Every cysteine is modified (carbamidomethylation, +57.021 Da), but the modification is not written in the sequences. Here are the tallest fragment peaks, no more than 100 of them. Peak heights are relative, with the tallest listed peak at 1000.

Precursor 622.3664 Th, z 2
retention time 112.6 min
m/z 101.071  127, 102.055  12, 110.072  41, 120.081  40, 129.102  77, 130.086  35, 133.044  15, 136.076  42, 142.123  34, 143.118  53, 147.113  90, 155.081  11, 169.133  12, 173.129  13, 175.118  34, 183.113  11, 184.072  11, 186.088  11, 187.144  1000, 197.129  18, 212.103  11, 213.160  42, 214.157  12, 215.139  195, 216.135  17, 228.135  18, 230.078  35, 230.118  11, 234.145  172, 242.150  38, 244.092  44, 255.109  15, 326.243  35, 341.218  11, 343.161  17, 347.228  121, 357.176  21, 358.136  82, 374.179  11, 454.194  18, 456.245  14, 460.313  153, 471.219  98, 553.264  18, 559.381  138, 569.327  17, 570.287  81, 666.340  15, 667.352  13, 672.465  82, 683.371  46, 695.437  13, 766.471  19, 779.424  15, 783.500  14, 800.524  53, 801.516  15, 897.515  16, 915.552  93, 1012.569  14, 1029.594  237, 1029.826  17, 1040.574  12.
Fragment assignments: nothing assigned
Proposed peptide: none found
Observed mass: 1242.718 Da

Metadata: Proteins were digested with trypsin. The instrument was Q Exactive.